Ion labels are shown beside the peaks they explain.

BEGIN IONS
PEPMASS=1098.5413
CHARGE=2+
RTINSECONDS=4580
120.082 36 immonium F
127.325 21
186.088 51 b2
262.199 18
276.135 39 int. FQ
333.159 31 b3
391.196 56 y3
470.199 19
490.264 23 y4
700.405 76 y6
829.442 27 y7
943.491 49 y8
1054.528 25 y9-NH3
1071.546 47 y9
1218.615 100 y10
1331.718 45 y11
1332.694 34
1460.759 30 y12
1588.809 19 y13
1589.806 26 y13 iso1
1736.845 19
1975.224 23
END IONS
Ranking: {"ANFQFQEIFQNEPIVSER": 0.99}
Precursor mass error: +1.5 ppm
Share of listed intensity explained: 83%
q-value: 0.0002
Protein: Methionine--tRNA ligase, mitochondrial (MSM1, P22438)
Location: 421-438
Species: Saccharomyces cerevisiae

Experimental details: Sample from Saccharomyces cerevisiae. Recorded for this sample: material: mitochondria; genotype: fmp40 deletion; method: Orbitrap Exploris 480, DDA positive mode. Digestion: trypsin. These are HCD spectra.